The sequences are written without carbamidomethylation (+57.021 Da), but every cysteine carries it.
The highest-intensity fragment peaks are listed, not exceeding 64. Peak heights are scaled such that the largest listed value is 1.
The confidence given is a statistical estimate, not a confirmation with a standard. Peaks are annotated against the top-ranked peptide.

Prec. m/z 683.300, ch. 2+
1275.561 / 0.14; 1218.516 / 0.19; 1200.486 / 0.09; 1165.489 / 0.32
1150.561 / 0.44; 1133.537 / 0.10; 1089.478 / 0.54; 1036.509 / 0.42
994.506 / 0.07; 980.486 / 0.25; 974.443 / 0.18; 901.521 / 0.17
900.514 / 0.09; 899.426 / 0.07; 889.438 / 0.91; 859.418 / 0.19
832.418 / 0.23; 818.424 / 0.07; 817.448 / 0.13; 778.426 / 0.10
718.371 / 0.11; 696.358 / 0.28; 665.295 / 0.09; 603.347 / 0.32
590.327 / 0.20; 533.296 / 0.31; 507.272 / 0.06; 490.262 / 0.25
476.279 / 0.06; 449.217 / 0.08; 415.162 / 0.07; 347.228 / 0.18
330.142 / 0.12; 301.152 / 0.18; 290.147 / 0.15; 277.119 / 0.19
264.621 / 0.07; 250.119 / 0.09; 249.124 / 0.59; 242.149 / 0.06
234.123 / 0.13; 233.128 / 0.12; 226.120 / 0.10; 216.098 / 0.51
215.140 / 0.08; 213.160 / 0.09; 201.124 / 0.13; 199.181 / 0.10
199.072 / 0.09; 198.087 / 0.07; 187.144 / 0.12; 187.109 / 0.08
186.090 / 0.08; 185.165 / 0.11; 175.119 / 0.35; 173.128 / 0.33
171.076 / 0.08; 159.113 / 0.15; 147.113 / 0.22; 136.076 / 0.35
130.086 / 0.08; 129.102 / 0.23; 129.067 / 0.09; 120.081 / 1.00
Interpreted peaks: 147.113 = y1 | 347.228 = y3 | 476.279 = y4 | 533.296 = y5 | 696.358 = y6 | 859.418 = y7 | 974.443 = y8 | 1089.478 = y9 | 1218.516 = y10 | 277.119 = b2 | 129.102 = y1-H2O | 130.086 = y1-NH3 | 1200.486 = y10-H2O | 249.124 = a2 | 120.081 = immonium F | 136.076 = immonium Y
Best match: FEDDYYGESIK
Assignment confidence: 0.99
Other contenders: none found
Mods: none
Share of listed intensity explained: 36%
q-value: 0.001
Observed mass: 1364.585 Da
Residues whose order the peaks leave open: S9-I10

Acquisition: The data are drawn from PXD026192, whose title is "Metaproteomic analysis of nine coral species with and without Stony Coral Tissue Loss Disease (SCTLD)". Sample details: organism: Colpophyllia natans; material: coral nubbin (tissue with skeleton). The digesting enzyme was trypsin. The spectra were recorded on Orbitrap Fusion Lumos.